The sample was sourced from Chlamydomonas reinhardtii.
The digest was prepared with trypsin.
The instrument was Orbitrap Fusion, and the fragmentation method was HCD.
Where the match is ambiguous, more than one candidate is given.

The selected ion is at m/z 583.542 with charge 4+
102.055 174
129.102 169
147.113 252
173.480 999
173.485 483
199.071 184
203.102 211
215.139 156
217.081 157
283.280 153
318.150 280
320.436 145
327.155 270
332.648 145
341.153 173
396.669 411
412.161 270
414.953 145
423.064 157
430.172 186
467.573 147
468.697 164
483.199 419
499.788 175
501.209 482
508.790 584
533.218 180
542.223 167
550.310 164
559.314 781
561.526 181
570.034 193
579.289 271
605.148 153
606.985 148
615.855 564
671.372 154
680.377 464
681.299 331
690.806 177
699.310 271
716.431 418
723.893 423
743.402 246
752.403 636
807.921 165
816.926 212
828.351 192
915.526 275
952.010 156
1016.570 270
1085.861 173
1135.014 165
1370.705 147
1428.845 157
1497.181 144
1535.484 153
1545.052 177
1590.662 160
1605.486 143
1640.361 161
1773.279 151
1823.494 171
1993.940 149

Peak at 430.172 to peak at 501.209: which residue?
Gap: 71.037 | Match: alanine (A) | Residue mass: 71.037

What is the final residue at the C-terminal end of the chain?
Residue: lysine (K).

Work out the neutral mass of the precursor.
The expression (m/z − 1.00728) × 4 evaluates to 2330.139 Da.

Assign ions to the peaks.
559.314 y10^2, 752.403 y14^2, 508.790 y9^2, 615.855 y11^2, 501.209 b4, 680.377 y12^2, 723.893 y13^2, 483.199 b4-18, 716.431 y6, 681.299 b6-18, 915.526 y8, 699.310 b6, 579.289 precursor-17^4, 1016.570 y9, 412.161 b3-18, 147.113 y1, 743.402 y14-18^2, 816.926 y15^2, 203.102 internal-TT, 828.351 b7, 430.172 b3, 199.071 internal-SE-18, 499.788 y9-18^2, 102.055 a1, 341.153 b6-18^2, 129.102 y1-18, 542.223 b10-18^2, 807.921 y15-18^2, 550.310 y10-18^2, 217.081 internal-SE, 215.139 internal-LT, 671.372 y12-18^2

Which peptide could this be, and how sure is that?
EYHAPTEGSELTTAQAEQLKK (near certain)

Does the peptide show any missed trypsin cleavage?
It contains 1, located after K20.

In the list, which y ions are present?
y1, y6, y8, y9, y10, y11, y12, y13, y14 and y15.

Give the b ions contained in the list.
b3, b4, b6 and b7.